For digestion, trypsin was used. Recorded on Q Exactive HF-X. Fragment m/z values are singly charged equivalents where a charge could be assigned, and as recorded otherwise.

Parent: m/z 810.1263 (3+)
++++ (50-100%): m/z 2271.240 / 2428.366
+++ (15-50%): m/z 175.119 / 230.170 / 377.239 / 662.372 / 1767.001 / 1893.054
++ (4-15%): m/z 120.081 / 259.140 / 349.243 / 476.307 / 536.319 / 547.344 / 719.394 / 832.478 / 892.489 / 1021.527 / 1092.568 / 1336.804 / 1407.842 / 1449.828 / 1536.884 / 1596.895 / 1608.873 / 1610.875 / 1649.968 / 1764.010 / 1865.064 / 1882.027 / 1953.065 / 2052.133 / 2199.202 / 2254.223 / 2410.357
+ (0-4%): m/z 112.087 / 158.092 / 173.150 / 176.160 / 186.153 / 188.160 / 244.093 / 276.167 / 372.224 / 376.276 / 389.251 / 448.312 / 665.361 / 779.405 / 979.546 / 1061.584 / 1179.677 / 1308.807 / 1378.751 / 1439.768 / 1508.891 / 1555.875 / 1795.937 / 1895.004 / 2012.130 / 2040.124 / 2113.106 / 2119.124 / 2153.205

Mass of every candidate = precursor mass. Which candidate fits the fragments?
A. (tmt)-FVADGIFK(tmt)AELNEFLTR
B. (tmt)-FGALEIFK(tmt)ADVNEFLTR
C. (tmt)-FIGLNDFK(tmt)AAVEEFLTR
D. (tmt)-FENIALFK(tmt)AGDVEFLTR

A

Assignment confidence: 0.99
Assignments: 112.087 (imm R-NH3); 120.081 (imm F); 158.092 (y1-NH3); 175.119 (y1); 230.170 (intact tag); 244.093 (NE internal); 259.140 (y2-NH3); 276.167 (y2); 349.243 (a1); 372.224 (y3-NH3); 377.239 (b1); 389.251 (y3); 448.312 (a2); 476.307 (b2); 536.319 (y4); 547.344 (b3); 662.372 (b4); 665.361 (y5); 719.394 (b5); 779.405 (y6); 832.478 (b6); 892.489 (y7); 979.546 (b7); 1021.527 (y8); 1092.568 (y9); 1308.807 (a8); 1336.804 (b8); 1407.842 (b9); 1449.828 (y10); 1508.891 (a10); 1536.884 (b10); 1596.895 (y11); 1649.968 (b11); 1764.010 (b12); 1767.001 (y13); 1865.064 (a13); 1882.027 (y14); 1893.054 (b13); 1953.065 (y15); 2012.130 (a14); 2040.124 (b14); 2052.133 (y16); 2153.205 (b15); 2428.366 (precursor)